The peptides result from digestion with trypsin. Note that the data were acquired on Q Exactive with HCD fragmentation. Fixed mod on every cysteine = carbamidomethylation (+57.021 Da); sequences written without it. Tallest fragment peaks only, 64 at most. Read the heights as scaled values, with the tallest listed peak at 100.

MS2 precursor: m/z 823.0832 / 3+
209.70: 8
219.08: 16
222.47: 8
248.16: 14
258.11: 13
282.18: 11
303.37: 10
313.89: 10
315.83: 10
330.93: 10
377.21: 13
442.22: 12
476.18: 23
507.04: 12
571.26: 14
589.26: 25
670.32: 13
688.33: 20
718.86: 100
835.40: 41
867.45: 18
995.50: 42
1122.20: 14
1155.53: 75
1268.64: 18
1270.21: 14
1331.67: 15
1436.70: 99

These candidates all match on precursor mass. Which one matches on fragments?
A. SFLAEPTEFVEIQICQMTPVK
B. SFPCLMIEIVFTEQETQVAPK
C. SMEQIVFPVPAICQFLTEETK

SMEQIVFPVPAICQFLTEETK, choice C. How many b and y ions match? 0 for A, 0 for B and 14 for C.

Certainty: confident
Ions assigned: b2 219.08; y2 248.16; int(EQ) 258.11; int(PAI) 282.18; y3 377.21; b4 476.18; b5-H2O 571.26; b5 589.26; y11 2+ 670.32; b6 688.33; y12 2+ 718.86; b7 835.40; y7 867.45; y8 995.50; y9 1155.53; y10 1268.64; y12 1436.70